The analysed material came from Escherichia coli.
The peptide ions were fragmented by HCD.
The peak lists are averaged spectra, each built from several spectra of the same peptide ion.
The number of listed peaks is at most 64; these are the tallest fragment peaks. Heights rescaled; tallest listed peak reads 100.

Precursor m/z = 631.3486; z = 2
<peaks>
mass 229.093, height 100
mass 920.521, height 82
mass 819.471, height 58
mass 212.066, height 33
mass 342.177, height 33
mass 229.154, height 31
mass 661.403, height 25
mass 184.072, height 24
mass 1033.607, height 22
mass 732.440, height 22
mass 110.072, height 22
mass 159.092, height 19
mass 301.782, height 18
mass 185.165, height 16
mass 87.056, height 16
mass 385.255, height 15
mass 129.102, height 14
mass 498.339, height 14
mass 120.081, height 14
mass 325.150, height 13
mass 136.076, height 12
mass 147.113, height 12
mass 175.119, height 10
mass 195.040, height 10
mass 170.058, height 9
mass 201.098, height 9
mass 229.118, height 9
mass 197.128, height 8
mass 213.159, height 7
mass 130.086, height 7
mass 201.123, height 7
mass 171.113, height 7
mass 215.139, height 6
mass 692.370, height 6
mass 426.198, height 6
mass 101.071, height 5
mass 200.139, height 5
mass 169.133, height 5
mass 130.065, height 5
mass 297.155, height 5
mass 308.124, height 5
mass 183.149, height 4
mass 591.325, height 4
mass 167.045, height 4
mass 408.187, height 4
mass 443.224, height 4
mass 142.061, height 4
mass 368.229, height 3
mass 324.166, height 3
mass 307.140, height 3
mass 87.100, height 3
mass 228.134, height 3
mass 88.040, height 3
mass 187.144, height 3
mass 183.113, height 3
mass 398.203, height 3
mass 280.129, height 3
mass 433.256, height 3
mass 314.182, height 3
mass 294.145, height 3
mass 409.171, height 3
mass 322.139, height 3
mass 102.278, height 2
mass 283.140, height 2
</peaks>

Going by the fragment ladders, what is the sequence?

Converting the precursor at m/z 631.3486 (2+) to neutral mass gives 1260.683 Da.

y ions: C-terminus first, starting mass water plus a proton (19.018):
y2 229.154: +210.136 = possibly L/I + P (order not shown)
y3 385.255: +156.101 = R
y4 498.339: +113.084 = L/I
y5 661.403: +163.064 = Y
y6 732.440: +71.037 = A
y7 819.471: +87.031 = S
y8 920.521: +101.050 = T
y9 1033.607: +113.086 = L/I
MH+ - last y ion: 228.08 = possibly M + P, or N + N (order not shown)

b series, N-terminal residue first, counted from a proton (1.007):
b2 229.093: +228.086 = possibly M + P, or N + N (order not shown)
b3 342.177: +113.084 = L/I
b4 443.224: +101.047 = T

Result: <228.086>LTSAYLR<210.136>, incomplete where a mass is shown. Read L as L or I.

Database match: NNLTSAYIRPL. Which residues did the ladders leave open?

228.086: NN, 228.086 by calculation
210.136: PL, 210.137 by calculation
The peptide's calculated mass is 1260.683 Da.

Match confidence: very strong
What each peak is:
87.056  a_1
136.076  immonium Y
187.144  internal LT-CO
197.128  internal LT-H2O
200.139  internal NL-CO
201.098  a_2
212.066  b_2-NH3
215.139  internal LT
228.134  internal NL
229.093  b_2
229.154  y_2
314.182  a_3
322.139  internal SAY
324.166  b_3-H2O
325.150  b_3-NH3
342.177  b_3
368.229  y_3-NH3
385.255  y_3
426.198  b_4-NH3
433.256  internal YIR
443.224  b_4
498.339  y_4
661.403  y_5
732.440  y_6
819.471  y_7
920.521  y_8
1033.607  y_9